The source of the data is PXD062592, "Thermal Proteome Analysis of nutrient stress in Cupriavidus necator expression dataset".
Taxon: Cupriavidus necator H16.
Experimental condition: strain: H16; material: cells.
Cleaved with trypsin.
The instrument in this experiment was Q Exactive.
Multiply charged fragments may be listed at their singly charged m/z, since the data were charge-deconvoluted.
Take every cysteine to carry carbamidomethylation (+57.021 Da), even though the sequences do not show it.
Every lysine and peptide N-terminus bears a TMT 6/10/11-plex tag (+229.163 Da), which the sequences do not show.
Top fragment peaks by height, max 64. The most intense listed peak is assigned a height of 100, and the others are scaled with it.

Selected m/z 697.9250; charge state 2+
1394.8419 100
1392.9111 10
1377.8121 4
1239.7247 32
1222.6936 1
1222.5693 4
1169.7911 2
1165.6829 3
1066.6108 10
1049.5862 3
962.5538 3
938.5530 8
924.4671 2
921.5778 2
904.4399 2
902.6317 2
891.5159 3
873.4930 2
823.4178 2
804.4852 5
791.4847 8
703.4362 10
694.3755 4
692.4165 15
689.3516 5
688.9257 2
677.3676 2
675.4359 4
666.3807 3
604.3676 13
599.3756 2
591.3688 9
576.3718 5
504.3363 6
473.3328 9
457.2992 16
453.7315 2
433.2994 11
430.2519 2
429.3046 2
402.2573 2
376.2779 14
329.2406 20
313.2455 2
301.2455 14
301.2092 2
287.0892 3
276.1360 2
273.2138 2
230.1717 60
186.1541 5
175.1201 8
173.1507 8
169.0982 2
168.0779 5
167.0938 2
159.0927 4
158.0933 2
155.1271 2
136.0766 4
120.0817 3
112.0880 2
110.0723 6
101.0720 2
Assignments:
| m/z | ion |
|---|---|
| 101.07 | immonium Q |
| 120.08 | immonium F |
| 230.17 | cleaved tag |
| 301.25 | a1 |
| 329.24 | b1 |
| 376.28 | y1 |
| 429.30 | a2 |
| 433.30 | y2 |
| 457.30 | b2 |
| 504.34 | y3 |
| 576.37 | a3 |
| 591.37 | y4 |
| 604.37 | b3 |
| 688.93 | p-H2O++ |
| 692.42 | y5 |
| 703.44 | b4 |
| 791.48 | y6 |
| 804.49 | b5 |
| 891.52 | b6 |
| 938.55 | y7 |
| 962.55 | b7 |
| 1049.59 | y8-NH3 |
| 1066.61 | y8 |
| 1394.84 | p |
Shortlist: {"VQFVTSAGK": "99%"}
Elemental formula: C58[13C]8H109N13[15N]2O17; Error: +1.4 ppm; Bond coverage: 8 of 8; Protein match: Peptidyl-prolyl cis-trans isomerase (ppiA, Q0KCB1); Residues: 33-41; Protein's organism: Cupriavidus necator; Order not shown by the fragments: none